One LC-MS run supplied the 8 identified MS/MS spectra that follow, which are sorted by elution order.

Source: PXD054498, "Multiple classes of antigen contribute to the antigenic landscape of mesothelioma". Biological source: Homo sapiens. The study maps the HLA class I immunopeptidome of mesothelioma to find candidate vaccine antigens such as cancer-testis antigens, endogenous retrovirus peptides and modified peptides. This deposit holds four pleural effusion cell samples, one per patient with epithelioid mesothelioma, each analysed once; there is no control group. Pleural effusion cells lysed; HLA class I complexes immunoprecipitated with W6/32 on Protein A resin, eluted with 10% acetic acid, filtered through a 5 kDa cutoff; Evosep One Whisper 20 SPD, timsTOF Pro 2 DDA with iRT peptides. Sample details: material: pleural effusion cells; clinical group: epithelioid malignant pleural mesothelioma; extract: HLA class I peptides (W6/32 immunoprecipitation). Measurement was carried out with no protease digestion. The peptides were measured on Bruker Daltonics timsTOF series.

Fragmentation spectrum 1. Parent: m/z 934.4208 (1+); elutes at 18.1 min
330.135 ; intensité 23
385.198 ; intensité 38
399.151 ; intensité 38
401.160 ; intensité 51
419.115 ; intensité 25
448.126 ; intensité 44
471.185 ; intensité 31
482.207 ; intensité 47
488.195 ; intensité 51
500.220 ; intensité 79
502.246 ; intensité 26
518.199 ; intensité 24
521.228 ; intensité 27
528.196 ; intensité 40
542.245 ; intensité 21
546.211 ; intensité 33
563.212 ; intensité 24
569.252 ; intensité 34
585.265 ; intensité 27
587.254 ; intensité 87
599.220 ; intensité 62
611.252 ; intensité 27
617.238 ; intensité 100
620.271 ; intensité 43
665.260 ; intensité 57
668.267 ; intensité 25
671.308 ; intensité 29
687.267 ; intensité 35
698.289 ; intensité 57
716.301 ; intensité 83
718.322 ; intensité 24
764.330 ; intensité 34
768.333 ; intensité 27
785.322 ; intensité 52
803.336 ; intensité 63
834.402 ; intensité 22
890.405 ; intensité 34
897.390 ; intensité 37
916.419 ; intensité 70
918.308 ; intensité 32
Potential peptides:
  VAVDDSESL (0.98)
Molecular formula: C38H63N9O18
Organism: Homo sapiens
Ions assigned: 385.198 b4, 401.160 int(AVDD), 482.207 b5-H2O, 500.220 b5, 569.252 b6-H2O, 587.254 b6, 665.260 y6, 698.289 b7-H2O, 716.301 b7, 764.330 y7, 785.322 b8-H2O, 803.336 b8, 916.419 precursor-H2O

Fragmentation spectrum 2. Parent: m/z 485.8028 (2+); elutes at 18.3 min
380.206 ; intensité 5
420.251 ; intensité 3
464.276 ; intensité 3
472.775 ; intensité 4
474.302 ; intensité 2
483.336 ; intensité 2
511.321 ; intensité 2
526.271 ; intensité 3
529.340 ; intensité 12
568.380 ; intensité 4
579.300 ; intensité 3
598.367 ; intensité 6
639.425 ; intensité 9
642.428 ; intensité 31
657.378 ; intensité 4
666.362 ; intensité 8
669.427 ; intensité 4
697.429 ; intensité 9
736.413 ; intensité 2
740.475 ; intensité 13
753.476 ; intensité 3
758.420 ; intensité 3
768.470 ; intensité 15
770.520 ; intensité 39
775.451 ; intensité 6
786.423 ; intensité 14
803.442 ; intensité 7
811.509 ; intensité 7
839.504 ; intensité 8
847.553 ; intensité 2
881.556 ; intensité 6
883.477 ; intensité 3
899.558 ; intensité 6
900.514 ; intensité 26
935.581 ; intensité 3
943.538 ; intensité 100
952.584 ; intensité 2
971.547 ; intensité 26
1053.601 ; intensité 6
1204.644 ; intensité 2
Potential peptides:
  AEKLRVAAL (0.99)
Molecular formula: C43H79N13O12
Organism: Homo sapiens
Ions assigned: 420.251 b8²⁺, 529.340 y5, 598.367 b5, 642.428 y6, 669.427 a6, 697.429 b6, 740.475 a7, 753.476 y7-NH3, 768.470 b7, 770.520 y7, 811.509 a8, 839.504 b8, 881.556 y8-H2O, 899.558 y8

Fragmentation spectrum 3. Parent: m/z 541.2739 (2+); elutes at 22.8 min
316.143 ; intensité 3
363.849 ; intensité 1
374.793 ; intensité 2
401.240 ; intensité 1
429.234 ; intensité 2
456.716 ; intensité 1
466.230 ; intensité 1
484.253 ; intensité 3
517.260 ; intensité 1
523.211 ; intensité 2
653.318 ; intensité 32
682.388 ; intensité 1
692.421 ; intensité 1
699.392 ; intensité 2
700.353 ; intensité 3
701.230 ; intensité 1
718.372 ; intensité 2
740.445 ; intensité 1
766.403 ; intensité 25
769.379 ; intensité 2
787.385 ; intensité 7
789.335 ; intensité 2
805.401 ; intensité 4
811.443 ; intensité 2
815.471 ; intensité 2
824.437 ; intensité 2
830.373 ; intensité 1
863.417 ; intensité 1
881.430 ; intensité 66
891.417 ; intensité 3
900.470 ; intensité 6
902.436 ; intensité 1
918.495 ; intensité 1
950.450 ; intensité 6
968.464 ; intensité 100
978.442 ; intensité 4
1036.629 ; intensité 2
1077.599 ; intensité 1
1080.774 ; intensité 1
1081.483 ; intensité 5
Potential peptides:
  ISDLIRDSY (0.85)
  LSDIDSRYI (0.05)
More than one peptide fits the precursor and some of the fragments.
Molecular formula: C47H76N12O17
Ions assigned for the leading candidate: 316.143 b3, 401.240 a4, 429.234 b4, 523.211 y4-NH3, 653.318 y5, 766.403 y6, 863.417 y7-H2O, 881.430 y7, 900.470 b8, 950.450 y8-H2O, 968.464 y8

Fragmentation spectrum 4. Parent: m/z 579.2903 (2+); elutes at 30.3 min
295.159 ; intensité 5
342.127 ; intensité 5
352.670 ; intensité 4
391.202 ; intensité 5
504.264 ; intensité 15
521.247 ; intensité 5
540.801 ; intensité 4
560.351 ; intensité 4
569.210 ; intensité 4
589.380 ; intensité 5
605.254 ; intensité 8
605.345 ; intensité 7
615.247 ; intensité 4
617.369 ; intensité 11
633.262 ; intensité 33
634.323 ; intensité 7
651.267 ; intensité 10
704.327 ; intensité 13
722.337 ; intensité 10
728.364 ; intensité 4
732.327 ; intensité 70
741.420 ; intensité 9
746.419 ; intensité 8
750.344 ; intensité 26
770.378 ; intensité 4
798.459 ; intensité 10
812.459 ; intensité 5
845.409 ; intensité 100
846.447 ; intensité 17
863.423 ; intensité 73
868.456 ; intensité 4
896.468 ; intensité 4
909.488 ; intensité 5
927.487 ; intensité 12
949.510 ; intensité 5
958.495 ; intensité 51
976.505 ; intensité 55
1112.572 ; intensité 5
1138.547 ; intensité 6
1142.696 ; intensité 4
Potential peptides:
  ETEGPHVLLY (0.99)
Molecular formula: C53H80N12O17
Ions assigned: 295.159 y2, 342.127 b3-H2O, 391.202 int(GPHV), 560.351 int(PHVLL), 633.262 b6-H2O, 651.267 b6, 722.337 a7, 732.327 b7-H2O, 741.420 y6, 750.344 b7, 798.459 y7, 845.409 b8-H2O, 863.423 b8, 909.488 y8-H2O, 927.487 y8, 958.495 b9-H2O, 976.505 b9

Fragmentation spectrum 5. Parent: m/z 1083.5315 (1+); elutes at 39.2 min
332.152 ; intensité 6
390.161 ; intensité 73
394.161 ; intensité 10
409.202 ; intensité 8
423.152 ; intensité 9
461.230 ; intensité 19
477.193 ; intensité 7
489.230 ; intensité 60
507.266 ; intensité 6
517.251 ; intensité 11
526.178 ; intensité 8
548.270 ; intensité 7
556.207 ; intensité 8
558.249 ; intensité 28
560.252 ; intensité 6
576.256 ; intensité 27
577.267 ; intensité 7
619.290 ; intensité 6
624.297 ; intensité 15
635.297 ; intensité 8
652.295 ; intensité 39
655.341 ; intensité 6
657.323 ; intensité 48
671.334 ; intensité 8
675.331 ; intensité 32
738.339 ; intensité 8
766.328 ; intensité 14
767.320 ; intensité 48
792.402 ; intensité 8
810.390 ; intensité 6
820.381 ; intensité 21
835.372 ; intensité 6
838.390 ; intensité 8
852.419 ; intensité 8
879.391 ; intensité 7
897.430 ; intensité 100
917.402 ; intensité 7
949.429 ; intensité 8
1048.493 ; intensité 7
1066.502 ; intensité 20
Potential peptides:
  SVPEYVYNL (0.99)
Molecular formula: C51H74N10O16
Organism: Homo sapiens
Ions assigned: 390.161 int(PEY), 409.202 y3, 489.230 int(VPEY), 548.270 a5, 558.249 b5-H2O, 576.256 b5, 577.267 b5 M+1, 652.295 int(PEYVY), 657.323 b6-H2O, 671.334 y5, 675.331 b6, 766.328 int(PEYVYN), 810.390 a7, 820.381 b7-H2O, 838.390 b7, 897.430 y7, 1066.502 precursor-NH3

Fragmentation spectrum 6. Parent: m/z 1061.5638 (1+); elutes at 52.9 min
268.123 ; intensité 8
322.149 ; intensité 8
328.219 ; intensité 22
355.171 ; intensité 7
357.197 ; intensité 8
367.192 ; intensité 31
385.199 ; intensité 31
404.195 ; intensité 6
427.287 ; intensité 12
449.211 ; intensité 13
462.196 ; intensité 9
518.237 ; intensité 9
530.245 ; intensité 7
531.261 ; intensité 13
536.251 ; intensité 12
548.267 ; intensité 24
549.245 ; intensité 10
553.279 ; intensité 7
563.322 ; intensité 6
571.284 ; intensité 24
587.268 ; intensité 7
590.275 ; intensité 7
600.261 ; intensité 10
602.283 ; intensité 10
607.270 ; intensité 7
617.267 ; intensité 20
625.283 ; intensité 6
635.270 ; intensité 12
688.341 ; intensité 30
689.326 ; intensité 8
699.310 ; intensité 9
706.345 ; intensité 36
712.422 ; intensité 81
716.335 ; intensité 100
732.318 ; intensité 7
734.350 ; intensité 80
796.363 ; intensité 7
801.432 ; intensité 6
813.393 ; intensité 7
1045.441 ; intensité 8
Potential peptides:
  WYPTSVPVL (0.99)
Molecular formula: C53H76N10O13
Organism: Homo sapiens
Ions assigned: 322.149 a2, 328.219 y3, 385.199 int(PTSV), 427.287 y4, 530.245 b4-H2O, 617.267 b5-H2O, 635.270 b5, 706.345 a6, 712.422 y7, 716.335 b6-H2O, 734.350 b6, 813.393 b7-H2O

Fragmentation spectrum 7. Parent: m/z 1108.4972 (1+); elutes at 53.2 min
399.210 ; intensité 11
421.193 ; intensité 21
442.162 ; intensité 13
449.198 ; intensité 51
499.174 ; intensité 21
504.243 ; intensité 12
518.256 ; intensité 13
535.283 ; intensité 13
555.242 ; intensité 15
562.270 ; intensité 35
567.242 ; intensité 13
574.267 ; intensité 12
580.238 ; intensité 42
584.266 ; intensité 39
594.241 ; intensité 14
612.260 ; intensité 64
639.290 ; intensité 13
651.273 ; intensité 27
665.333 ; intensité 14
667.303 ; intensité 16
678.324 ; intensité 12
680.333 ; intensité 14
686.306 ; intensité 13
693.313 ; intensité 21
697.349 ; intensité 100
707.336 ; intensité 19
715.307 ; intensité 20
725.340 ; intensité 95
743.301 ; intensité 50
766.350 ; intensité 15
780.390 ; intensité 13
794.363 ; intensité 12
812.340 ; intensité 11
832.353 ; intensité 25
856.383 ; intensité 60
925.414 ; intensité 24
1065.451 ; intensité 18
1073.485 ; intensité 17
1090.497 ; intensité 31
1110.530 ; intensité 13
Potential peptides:
  IYYDGLMSF (0.99)
Molecular formula: C53H73N9O15S
Organism: Homo sapiens
Ions assigned: 442.162 int(YYD), 449.198 int(YDGL), 499.174 int(YYDG), 555.242 b4, 584.266 a5, 594.241 b5-H2O, 612.260 b5, 651.273 y6-H2O, 697.349 a6, 707.336 b6-H2O, 725.340 b6, 832.353 y7, 856.383 b7, 925.414 b8-H2O, 1090.497 precursor-H2O

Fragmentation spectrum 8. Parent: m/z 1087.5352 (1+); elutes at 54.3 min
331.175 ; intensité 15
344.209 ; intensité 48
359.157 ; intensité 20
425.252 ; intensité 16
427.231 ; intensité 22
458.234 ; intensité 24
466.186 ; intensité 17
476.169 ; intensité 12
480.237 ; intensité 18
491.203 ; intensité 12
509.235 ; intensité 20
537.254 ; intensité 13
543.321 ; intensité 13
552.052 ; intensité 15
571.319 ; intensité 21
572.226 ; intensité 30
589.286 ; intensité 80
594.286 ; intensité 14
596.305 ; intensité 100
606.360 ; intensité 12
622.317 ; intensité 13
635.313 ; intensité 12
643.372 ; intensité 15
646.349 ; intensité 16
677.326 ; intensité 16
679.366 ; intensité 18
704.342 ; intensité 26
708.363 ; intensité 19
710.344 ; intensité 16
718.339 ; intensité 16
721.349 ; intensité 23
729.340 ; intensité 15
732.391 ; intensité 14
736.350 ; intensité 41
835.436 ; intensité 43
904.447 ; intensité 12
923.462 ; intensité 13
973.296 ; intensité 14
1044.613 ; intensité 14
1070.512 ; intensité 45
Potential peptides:
  TYINPFVSF (0.99)
Molecular formula: C54H74N10O14
Ions assigned: 458.234 int(NPFV), 589.286 b5, 596.305 y5, 708.363 a6, 710.344 y6, 718.339 b6-H2O, 736.350 b6, 835.436 b7, 904.447 b8-H2O, 1070.512 precursor-NH3